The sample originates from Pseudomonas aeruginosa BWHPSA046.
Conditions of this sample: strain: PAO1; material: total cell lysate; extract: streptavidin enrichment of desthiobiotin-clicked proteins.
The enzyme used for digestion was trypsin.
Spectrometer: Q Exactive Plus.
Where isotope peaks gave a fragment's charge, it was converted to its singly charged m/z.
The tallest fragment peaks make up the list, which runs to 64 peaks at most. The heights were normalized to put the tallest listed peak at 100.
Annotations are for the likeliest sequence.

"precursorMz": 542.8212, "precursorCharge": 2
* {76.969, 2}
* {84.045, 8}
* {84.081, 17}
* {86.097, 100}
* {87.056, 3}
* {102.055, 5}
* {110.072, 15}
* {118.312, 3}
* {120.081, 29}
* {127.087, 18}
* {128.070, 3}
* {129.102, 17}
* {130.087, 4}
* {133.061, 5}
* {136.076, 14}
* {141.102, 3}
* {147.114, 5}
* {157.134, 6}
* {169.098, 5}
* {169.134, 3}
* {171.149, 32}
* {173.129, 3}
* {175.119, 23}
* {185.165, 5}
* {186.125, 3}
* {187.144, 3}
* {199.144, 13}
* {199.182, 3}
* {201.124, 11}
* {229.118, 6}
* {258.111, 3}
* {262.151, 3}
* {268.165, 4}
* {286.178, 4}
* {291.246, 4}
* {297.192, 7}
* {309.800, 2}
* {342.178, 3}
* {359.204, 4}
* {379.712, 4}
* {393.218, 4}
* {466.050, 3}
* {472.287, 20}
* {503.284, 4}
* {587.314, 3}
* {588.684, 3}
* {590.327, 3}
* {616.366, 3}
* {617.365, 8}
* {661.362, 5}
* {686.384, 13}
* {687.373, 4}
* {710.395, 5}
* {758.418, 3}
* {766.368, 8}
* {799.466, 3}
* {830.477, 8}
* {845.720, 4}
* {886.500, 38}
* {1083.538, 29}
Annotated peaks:
mz,ion
175.119,y1 +R
262.151,y2 +S
359.204,y3 +P
472.287,y4 +L
587.314,y5 +D
686.384,y6 +V
799.466,y7 +L
886.500,y8 +S
199.144,b2 +VV
286.178,b3 +S
342.178,y3-NH3
268.165,b3-H2O
171.149,a2
173.129,int SL-CO
201.124,int SL
229.118,int DL
86.097,imm L/I
ID: VVSLVDLPSR [0.99]
Chemical formula: C48H85N13O15; Explained intensity: 50%; Cleavages seen: 8 of 9; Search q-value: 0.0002; Residues whose order the peaks leave open: none